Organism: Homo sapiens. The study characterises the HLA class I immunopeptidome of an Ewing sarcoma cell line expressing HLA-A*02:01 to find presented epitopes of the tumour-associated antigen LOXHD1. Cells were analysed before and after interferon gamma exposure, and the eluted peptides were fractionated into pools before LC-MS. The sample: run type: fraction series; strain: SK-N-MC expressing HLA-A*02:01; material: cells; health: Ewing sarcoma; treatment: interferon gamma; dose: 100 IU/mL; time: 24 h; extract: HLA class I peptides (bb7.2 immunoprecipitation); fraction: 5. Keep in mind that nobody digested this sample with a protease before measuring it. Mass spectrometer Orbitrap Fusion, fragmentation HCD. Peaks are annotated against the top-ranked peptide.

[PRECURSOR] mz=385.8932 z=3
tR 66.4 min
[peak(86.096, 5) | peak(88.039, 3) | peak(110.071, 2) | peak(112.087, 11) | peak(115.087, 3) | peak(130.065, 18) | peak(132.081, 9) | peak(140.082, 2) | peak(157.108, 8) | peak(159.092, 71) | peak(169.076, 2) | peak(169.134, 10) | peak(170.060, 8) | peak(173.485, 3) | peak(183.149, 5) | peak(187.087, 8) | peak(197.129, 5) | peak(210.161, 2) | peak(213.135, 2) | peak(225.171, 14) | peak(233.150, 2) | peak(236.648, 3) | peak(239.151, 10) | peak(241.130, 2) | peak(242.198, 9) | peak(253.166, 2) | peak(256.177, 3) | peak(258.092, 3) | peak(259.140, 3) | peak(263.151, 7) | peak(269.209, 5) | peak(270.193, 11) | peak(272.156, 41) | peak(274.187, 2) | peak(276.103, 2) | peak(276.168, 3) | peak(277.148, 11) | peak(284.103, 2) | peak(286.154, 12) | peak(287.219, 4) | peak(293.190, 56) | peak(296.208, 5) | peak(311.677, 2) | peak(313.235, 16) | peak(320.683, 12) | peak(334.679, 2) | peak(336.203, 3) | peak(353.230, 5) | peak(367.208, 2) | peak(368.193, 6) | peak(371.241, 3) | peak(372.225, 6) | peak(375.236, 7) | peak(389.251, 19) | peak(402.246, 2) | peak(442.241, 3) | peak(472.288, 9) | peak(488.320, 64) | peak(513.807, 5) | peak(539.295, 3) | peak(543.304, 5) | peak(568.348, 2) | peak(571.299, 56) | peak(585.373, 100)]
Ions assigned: 233.150: y2; 389.251: y3; 488.320: y4; 585.373: y5; 293.190: y5^2; 270.193: b2; 571.299: b4; 286.154: b4^2; 334.679: b5^2; 371.241: y3-H2O; 372.225: y3-NH3; 568.348: y5-NH3; 253.166: b2-NH3; 367.208: b3-H2O; 368.193: b3-NH3; 277.148: b4-H2O^2; 242.198: a2; 543.304: a4; 169.134: PV-CO internal; 197.129: PV internal; 256.177: VR internal; 353.230: PVR internal; 86.096: Imm-L/I; 88.039: Imm-D; 112.087: Imm-R-NH3; 159.092: Imm-W
Peptide call: RLDWPVRTL (confidence 0.99)
Elemental formula: C53H86N16O13 | Calculated mass: 1154.6560 Da | Precursor mass error: +1.5 ppm | Intensity explained: 67% | Bond coverage: 5 of 8 | Source protein: THO complex subunit 3 (THOC3, Q96J01) | Taxon: Homo sapiens | Observed mass: 1154.658 Da | Residues whose order the peaks leave open: R1-L2, D3-W4, T8-L9